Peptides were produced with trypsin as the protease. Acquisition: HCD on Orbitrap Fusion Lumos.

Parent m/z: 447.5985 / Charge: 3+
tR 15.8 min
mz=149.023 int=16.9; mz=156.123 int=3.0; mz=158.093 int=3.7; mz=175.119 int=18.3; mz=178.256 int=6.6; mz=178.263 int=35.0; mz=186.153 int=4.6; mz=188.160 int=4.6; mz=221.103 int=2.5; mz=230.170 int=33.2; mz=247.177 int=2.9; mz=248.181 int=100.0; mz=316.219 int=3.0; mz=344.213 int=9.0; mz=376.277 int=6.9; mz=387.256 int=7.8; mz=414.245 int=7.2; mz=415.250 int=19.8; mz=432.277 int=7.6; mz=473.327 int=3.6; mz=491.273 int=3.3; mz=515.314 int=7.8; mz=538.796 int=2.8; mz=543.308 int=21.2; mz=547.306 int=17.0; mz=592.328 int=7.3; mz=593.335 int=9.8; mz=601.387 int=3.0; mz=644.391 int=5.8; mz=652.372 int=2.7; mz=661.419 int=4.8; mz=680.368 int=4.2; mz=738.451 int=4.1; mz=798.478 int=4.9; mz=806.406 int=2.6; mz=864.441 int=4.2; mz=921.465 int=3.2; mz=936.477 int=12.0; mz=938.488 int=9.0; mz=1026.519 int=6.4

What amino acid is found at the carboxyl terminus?
Arginine, symbol R.

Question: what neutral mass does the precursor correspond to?
The value is 1339.774 Da, the product of (m/z − 1.00728) and 3.

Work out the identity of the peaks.
175.12 y1 +R, 661.42 y3 +K[TMT6plex]E, 798.48 y4 +H, 344.21 b1 +[TMT6plex]-N, 415.25 b2 +A, 543.31 b3 +Q, 680.37 b4 +H, 158.09 y1-NH3, 644.39 y3-NH3, 316.22 a1, 387.26 a2, 515.31 a3, 652.37 a4, 230.17 intact tag

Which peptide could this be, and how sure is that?
[TMT6plex]-NAQHK[TMT6plex]ER, probability 98%

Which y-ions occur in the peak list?
y1, y3 and y4.

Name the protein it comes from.
Dynein heavy chain domain-containing protein 1 (Dnhd1, A0A9J7FJI6), residues 4426 to 4432 (shared; other genes: 3).

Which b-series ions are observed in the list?
b1, b2, b3 and b4.

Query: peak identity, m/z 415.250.
That peak, m/z 415.250, is b2: the first 2 residues (NA), charge 1+.